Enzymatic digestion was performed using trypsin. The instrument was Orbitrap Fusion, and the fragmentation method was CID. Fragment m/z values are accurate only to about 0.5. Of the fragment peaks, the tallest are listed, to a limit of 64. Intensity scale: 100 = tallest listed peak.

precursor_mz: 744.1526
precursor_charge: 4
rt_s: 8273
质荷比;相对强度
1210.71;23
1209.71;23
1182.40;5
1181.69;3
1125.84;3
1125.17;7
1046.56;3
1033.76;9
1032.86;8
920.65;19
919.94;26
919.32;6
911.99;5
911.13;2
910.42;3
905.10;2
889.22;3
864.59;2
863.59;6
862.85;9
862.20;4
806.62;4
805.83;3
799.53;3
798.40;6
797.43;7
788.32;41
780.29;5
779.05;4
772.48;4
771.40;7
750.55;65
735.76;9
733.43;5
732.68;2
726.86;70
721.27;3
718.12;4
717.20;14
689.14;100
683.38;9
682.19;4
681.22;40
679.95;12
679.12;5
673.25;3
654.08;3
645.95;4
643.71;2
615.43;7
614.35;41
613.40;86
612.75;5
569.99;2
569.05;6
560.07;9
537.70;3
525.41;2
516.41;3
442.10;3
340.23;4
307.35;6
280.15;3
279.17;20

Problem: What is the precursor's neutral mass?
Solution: The calculation (m/z − 1.00728) × 4 returns 2972.581 Da.

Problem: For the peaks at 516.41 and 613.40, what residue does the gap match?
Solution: The observed gap, 96.99, agrees with the residue mass of proline (P), 97.05.

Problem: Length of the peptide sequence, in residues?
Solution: Residue count: 23.

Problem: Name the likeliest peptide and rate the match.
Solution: (+229.16)-MLTQYHDEIHLLNPEIALPPRPF [99%]

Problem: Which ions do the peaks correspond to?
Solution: [(689.14, "b15+++"), (613.40, "y5"), (726.86, "b16+++ or y6"), (750.55, "b17+++"), (614.35, "y5 M+1"), (681.22, "b9++"), (919.94, "b13++ or y16-H2O++"), (560.07, "b7++"), (862.85, "b12++"), (1032.86, "b15++"), (516.41, "y4")]

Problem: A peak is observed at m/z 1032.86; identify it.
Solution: Identity of m/z 1032.86: b15++ - the first 15 residues (MLTQYHDEIHLLNPE), charge 2+.

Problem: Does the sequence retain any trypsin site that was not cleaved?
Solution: No missed sites.

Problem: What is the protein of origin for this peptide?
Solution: asparagine--tRNA ligase (PAPYR_7293, A0ABQ8UDE5), residues 356 to 378.